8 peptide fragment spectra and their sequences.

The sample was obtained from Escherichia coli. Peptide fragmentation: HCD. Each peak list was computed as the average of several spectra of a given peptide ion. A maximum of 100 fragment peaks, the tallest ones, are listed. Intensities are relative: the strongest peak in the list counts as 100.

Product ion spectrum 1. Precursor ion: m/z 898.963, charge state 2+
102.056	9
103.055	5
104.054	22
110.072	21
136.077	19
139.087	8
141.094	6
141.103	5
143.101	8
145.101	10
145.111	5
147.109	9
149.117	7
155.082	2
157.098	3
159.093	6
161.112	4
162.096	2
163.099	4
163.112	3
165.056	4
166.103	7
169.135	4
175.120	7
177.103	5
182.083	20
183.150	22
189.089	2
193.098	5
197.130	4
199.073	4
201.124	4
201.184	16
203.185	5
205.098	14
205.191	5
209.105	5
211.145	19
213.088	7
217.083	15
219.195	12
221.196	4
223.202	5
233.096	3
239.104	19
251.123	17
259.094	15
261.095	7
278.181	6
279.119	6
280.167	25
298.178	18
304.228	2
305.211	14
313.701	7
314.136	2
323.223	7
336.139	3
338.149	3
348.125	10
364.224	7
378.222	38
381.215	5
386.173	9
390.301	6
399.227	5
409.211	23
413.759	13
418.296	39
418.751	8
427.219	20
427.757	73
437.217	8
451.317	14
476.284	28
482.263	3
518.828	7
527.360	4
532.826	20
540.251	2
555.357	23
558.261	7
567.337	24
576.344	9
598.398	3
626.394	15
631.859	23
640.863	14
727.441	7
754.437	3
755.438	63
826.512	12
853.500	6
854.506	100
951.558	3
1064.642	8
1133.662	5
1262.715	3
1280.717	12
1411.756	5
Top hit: [iTRAQ8plex]-IHAEVPLSEMFGY (99%)
Mods: an iTRAQ 8-plex tag on the N-terminus | Elemental formula: C76[13C]7H125N18[15N]O23S | Monoisotopic mass: 1795.9122 Da | Order not fixed by the main ion series: none
Fragment annotation: 854.506 b5; 755.438 b4; 418.296 b1; 476.284 b6^2; 280.167 int PLS-18; 567.337 b8-18^2; 555.357 b2; 631.859 b9-18^2; 104.054 imm(M); 183.150 int PL-28; 110.072 imm(H); 182.083 y1; 532.826 b7^2; 427.219 int PLSE; 211.145 int PL; 136.077 imm(Y); 239.104 y2; 298.178 int PLS; 251.123 int MF-28; 626.394 b3; 217.083 int SE; 305.211 whole tag; 205.098 int FG; 640.863 b9^2; 826.512 a5; 1280.717 b9; 348.125 int SEM; 576.344 b8^2; 102.056 imm(E); 386.173 y3; 1064.642 b7; 437.217 int HAEV; 558.261 int PLSEM; 727.441 a4; 261.095 int EM; 279.119 int MF; 390.301 a1; 209.105 int HA; 177.103 int FG-28; 1411.756 b10; 1133.662 b8-18; 527.360 a2; 201.124 int LS; 199.073 int SE-18; 169.135 int VP-28; 197.130 int VP; 338.149 int HAE; 1262.715 b9-18; 336.139 int MFG; 598.398 a3; 951.558 b6; 233.096 int EM-28; 189.089 int SE-28

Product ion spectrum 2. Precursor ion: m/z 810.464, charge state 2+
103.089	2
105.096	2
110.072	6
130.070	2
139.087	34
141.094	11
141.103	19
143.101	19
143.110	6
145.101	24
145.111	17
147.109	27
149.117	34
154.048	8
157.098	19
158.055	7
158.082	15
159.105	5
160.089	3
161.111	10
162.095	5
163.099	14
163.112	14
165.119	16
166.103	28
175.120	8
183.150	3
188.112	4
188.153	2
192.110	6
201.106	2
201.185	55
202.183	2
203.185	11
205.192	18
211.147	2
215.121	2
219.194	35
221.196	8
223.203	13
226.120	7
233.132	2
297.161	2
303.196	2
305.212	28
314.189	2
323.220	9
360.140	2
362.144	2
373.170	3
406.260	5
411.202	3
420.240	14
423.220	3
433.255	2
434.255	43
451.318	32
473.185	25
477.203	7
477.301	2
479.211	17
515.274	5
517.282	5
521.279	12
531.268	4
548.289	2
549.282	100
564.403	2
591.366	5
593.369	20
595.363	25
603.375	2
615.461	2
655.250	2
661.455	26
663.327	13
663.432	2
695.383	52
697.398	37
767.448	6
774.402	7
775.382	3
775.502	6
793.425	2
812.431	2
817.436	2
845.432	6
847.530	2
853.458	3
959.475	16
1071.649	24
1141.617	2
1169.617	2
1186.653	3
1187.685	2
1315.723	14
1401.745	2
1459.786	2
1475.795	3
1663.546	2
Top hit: [iTRAQ8plex]-EDPQANPLK[iTRAQ8plex] (99%)
Mods: an iTRAQ 8-plex tag on the N-terminus and an iTRAQ 8-plex tag on K9 | Elemental formula: C57[13C]14H118N18[15N]2O22 | Monoisotopic mass: 1618.9140 Da | Order not fixed by the main ion series: P3-A5
Fragment annotation: 549.282 b2; 434.255 b1; 451.318 y1; 305.212 whole tag; 661.455 y3; 1071.649 y7; 959.475 b6; 845.432 b5; 775.502 y4; 406.260 a1; 531.268 b2-18; 411.202 int PQAN; 1169.617 b8; 297.161 int PQA; 817.436 a5; 564.403 y2; 1141.617 a8

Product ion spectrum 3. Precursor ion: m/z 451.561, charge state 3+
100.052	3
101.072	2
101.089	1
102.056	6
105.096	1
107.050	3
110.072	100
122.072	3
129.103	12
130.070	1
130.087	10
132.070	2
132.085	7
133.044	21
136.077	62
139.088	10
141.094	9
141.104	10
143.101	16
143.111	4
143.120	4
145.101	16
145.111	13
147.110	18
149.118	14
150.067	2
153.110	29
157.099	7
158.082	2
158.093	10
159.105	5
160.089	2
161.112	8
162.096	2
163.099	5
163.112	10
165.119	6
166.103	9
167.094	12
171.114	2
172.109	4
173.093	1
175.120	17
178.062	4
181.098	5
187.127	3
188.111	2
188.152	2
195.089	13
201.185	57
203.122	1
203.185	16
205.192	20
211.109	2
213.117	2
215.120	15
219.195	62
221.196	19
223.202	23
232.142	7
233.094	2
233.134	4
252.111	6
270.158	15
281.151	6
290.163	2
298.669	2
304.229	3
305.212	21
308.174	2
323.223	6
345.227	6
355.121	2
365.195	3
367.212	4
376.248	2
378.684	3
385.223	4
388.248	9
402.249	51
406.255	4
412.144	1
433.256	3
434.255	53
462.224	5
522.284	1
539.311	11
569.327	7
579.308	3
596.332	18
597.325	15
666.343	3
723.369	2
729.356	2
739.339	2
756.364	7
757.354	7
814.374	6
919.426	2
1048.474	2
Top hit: [iTRAQ8plex]-EYC[Carbamidomethyl]GHGIGR (99%)
Mods: an iTRAQ 8-plex tag on the N-terminus and carbamidomethylation on C3 | Elemental formula: C50[13C]7H89N18[15N]O17S | Monoisotopic mass: 1351.6610 Da | Order not fixed by the main ion series: none
Fragment annotation: 110.072 imm(H); 136.077 imm(Y); 434.255 b1; 402.249 y4; 133.044 imm(C(cam)); 305.212 whole tag; 596.332 y6; 175.120 y1; 270.158 y5^2; 597.325 b2; 195.089 int GH; 167.094 int GH-28; 539.311 y5; 158.093 y1-17; 232.142 y2; 756.364 y7; 757.354 b3; 569.327 a2; 814.374 b4; 102.056 imm(E); 252.111 int GHG; 345.227 y3; 143.120 int GI-28; 385.223 y4-17; 365.195 int GHGI; 378.684 y7^2; 579.308 b2-18; 919.426 y8; 729.356 a3; 171.114 int GI; 308.174 int HGI; 298.669 y6^2; 739.339 b3-18; 355.121 int C[Carbamidomethyl]GH; 412.144 int C[Carbamidomethyl]GHG; 522.284 y5-17

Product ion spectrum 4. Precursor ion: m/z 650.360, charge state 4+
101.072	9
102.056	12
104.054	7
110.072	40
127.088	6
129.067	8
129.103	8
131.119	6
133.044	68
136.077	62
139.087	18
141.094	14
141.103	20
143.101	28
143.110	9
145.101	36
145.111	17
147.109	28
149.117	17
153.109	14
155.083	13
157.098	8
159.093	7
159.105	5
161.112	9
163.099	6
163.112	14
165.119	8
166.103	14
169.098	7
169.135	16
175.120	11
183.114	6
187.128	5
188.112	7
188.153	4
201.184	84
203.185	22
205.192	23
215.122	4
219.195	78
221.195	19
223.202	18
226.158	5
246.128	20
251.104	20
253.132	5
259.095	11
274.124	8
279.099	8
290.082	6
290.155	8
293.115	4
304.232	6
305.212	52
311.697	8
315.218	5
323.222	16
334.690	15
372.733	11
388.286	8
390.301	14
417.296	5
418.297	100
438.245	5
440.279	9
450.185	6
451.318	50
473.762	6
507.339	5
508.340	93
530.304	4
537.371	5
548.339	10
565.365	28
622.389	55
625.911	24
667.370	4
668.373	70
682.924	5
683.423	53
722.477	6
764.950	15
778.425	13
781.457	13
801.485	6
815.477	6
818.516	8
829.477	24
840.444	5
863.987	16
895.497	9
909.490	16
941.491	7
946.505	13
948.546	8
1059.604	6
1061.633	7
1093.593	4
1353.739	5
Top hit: [iTRAQ8plex]-IFGPVK[iTRAQ8plex]DYEC[Carbamidomethyl]LC[Carbamidomethyl]GK[iTRAQ8plex] (99%)
Mods: an iTRAQ 8-plex tag on the N-terminus, an iTRAQ 8-plex tag on K6, carbamidomethylation on C10, carbamidomethylation on C12 and an iTRAQ 8-plex tag on K14 | Elemental formula: C96[13C]21H188N27[15N]3O31S2 | Monoisotopic mass: 2597.4114 Da | Order not fixed by the main ion series: P4-V5
Fragment annotation: 418.297 b1; 508.340 y2; 668.373 y3; 133.044 imm(C(cam)); 136.077 imm(Y); 622.389 b3; 683.423 b7^2; 305.212 whole tag; 451.318 y1; 565.365 b2; 625.911 b6^2; 829.477 b9^2; 909.490 b10^2; 334.690 y3^2; 764.950 b8^2; 390.301 a1; 781.457 y4; 102.056 imm(E); 818.516 b5; 941.491 y5; 840.444 int K[iTRAQ8plex]DYE; 537.371 a2

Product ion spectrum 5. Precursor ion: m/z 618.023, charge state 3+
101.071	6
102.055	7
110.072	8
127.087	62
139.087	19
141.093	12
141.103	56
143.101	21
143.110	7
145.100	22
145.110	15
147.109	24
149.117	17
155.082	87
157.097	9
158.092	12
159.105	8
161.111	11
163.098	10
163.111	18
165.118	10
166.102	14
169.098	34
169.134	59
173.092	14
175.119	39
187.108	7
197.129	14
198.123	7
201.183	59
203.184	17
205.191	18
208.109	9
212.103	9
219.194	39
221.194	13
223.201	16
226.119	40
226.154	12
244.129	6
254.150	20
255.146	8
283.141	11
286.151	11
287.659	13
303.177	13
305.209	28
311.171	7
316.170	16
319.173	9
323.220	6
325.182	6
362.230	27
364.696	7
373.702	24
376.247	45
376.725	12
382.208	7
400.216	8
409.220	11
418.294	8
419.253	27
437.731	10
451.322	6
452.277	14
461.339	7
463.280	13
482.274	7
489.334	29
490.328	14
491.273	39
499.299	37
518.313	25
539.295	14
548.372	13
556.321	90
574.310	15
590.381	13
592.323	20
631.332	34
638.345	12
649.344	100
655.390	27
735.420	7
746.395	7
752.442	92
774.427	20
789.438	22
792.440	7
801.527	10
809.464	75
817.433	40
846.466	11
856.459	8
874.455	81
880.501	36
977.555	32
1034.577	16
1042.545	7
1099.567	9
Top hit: [iTRAQ8plex]-FADEQGVPRPK[iTRAQ8plex] (90%)
Mods: an iTRAQ 8-plex tag on the N-terminus and an iTRAQ 8-plex tag on K11 | Elemental formula: C69[13C]14H134N22[15N]2O23 | Monoisotopic mass: 1851.0464 Da | Order not fixed by the main ion series: A2-D3, E4-V7, P8-R9
Fragment annotation: 305.209 whole tag; 452.277 b1; 548.372 y2; 638.345 b3; 801.527 y4; 102.055 imm(E); 101.071 imm(Q); 451.322 y1

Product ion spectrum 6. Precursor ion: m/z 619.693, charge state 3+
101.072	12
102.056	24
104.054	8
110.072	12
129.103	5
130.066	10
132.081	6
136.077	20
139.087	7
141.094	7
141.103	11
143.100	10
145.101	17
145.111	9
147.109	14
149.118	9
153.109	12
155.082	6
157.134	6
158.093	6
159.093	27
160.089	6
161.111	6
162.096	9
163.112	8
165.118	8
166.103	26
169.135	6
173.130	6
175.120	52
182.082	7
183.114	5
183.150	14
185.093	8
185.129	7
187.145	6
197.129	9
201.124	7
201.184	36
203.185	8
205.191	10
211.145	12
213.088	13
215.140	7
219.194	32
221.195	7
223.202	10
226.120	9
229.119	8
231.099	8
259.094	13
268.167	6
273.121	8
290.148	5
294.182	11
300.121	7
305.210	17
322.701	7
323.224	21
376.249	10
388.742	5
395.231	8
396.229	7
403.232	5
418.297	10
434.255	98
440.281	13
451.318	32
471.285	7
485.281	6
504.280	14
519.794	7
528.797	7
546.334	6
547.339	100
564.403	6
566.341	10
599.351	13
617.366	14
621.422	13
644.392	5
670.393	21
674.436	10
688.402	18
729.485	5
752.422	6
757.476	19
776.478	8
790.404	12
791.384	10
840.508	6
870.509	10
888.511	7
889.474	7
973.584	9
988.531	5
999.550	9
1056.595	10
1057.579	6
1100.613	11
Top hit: [iTRAQ8plex]-E[Glu->pyro-Glu]LPLTESLALTIDR (99%)
Mods: an iTRAQ 8-plex tag on the N-terminus and cyclisation to pyroglutamate on E1 | Elemental formula: C76[13C]7H141N20[15N]O26 | Monoisotopic mass: 1856.0562 Da | Order not fixed by the main ion series: E1-T5
Fragment annotation: 175.120 y1; 102.056 imm(E); 670.393 y6-18; 688.402 y6; 305.210 whole tag; 617.366 y5; 504.280 y4; 599.351 y5-18; 1100.613 y10-18; 870.509 y8-18; 1056.595 b7; 999.550 y9-18; 273.121 y2-17; 888.511 y8; 158.093 y1-17; 840.508 b5; 403.232 y3; 290.148 y2

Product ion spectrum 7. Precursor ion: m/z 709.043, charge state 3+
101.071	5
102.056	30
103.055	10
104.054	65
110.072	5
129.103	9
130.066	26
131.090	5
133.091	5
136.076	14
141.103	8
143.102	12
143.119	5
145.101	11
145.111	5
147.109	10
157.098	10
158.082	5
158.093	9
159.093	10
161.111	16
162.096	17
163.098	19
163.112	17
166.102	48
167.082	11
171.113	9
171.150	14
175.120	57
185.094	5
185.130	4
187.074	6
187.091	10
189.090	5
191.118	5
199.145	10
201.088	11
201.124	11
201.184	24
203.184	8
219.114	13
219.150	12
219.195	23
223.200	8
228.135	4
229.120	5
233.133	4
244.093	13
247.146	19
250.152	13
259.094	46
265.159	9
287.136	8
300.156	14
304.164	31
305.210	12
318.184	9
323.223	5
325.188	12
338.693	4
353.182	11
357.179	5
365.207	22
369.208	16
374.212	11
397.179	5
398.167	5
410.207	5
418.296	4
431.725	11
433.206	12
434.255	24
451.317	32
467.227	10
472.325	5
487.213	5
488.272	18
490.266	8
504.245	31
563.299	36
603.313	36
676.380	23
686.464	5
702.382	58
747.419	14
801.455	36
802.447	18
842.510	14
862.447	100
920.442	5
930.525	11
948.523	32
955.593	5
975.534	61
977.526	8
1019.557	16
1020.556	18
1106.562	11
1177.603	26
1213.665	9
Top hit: [iTRAQ8plex]-EEIADLMAFVVVAEER (99%)
Mods: an iTRAQ 8-plex tag on the N-terminus | Elemental formula: C87[13C]7H153N22[15N]O30S | Monoisotopic mass: 2124.1080 Da | Order not fixed by the main ion series: none
Fragment annotation: 862.447 b5; 104.054 imm(M); 975.534 b6; 702.382 y6; 175.120 y1; 259.094 int EE; 563.299 b2; 603.313 y5; 801.455 y7; 948.523 y8; 304.164 y2; 504.245 y4; 102.056 imm(E); 1177.603 b8; 434.255 b1; 676.380 b3; 247.146 int FV; 1020.556 y9 iso1; 802.447 y7 iso1; 1019.557 y9; 171.150 int VV-28; 300.156 int IAD; 747.419 b4; 219.114 int AF; 305.210 whole tag; 219.150 int FV-28; 433.206 y3; 201.088 int AE; 1106.562 b7; 201.124 int DL-28; 930.525 y8-18; 199.145 int VV; 158.093 y1-17; 171.113 int VA; 318.184 int AFV; 287.136 y2-17; 187.074 int AD; 487.213 y4-17; 229.120 int DL; 143.119 int VA-28; 191.118 int AF-28; 185.130 int IA

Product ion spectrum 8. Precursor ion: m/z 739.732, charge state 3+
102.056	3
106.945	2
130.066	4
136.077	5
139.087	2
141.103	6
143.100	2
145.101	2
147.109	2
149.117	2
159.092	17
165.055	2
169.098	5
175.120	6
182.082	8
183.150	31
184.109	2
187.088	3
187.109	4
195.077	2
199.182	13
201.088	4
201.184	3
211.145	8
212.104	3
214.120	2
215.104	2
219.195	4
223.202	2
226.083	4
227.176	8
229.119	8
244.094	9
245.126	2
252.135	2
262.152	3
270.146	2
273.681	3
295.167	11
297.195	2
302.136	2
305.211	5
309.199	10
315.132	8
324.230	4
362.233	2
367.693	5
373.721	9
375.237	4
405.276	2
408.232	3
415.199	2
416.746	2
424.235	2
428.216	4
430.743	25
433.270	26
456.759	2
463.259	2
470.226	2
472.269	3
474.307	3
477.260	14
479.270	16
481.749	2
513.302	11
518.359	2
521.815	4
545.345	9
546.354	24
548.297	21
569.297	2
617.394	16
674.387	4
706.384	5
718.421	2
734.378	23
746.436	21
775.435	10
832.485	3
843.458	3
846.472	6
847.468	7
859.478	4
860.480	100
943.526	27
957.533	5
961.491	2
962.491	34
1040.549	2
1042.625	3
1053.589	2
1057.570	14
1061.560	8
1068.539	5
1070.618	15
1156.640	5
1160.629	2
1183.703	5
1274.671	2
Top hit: [iTRAQ8plex]-GDAWIDVVNPATEAVISR (99%)
Mods: an iTRAQ 8-plex tag on the N-terminus | Elemental formula: C91[13C]7H157N26[15N]O31 | Monoisotopic mass: 2216.1744 Da | Order not fixed by the main ion series: none
Fragment annotation: 962.491 b6; 943.526 y9; 734.378 b4; 548.297 b3; 159.092 imm(W); 1057.570 y10; 477.260 b2; 775.435 y7; 545.345 y5; 1061.560 b7; 847.468 b5; 846.472 y8; 175.120 y1; 706.384 a4; 305.211 whole tag; 1156.640 y11; 674.387 y6; 428.216 int DVVN; 375.237 y3; 262.152 y2; 102.056 imm(E); 474.307 y4; 472.269 y9^2; 415.199 int WID; 362.233 b1; 470.226 int PATEA; 1160.629 b8; 1040.549 y10-17; 569.297 int PATEAV; 270.146 int PAT; 252.135 int PAT-18; 302.136 int ATE; 245.126 y2-17; 463.259 y9-18^2; 1274.671 b9